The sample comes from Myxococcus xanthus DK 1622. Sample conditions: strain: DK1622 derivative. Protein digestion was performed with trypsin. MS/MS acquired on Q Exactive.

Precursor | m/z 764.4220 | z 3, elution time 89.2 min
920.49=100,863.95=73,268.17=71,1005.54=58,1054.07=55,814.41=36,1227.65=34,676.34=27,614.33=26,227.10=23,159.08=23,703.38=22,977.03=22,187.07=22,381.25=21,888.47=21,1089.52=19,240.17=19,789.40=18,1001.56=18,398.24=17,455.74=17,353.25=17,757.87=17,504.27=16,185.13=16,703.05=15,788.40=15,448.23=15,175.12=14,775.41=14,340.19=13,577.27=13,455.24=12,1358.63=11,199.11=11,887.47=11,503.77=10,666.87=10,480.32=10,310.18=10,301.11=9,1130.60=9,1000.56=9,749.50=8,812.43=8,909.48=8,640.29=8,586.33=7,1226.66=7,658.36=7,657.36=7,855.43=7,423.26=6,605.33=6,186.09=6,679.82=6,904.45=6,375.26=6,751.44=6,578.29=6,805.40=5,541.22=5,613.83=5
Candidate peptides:
1) AIPGIIVLRPGDANEVVESWR (0.99)
Modified residues: none
Monoisotopic mass: 2290.2434 Da
Matched intensity: 62%
Species: Myxococcus xanthus
Measured neutral mass: 2290.244 Da
Fragment assignments:
  159.08 DA-CO internal
  175.12 y1
  185.13 b2
  186.09 AN internal
  187.07 DA internal
  268.17 IPG internal
  301.11 DAN internal
  381.25 IPGI internal
  448.23 y3
  480.32 PGIIV internal
  577.27 y4
  676.34 y5
  679.82 y12++
  703.05 y19+++
  703.38 y19+++ isotope
  757.87 y13++
  775.41 y6
  814.41 y14++
  855.43 y15-NH3++
  863.95 y15++
  904.45 y7
  920.49 y16++
  977.03 y17++
  1005.54 y18++
  1054.07 y19++
  1089.52 y9
  1358.63 y12